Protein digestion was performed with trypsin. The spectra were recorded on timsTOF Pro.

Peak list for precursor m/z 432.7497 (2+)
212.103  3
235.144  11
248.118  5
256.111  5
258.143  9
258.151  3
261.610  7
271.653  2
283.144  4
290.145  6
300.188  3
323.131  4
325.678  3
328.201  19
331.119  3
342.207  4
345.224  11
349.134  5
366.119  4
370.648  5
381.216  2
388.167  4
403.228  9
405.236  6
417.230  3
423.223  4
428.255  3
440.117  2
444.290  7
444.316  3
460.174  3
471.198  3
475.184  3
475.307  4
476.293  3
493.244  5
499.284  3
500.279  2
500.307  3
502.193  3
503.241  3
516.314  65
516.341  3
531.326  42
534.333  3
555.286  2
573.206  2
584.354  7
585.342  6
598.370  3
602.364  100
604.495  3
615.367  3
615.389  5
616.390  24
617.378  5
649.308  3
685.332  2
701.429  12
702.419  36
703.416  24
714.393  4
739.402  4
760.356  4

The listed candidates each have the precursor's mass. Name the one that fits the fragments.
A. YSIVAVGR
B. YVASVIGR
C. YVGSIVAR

B, peptide YVASVIGR. b and y ions that find a matching peak: 1 for A, 5 for B and 3 for C.

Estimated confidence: confident
Matched peaks:
a2	235.144
internal-VAS	258.143
y3-17	328.201
y3	345.224
y4	444.290
y5	531.326
y6-18	584.354
y6-17	585.342
y6	602.364
y7	701.429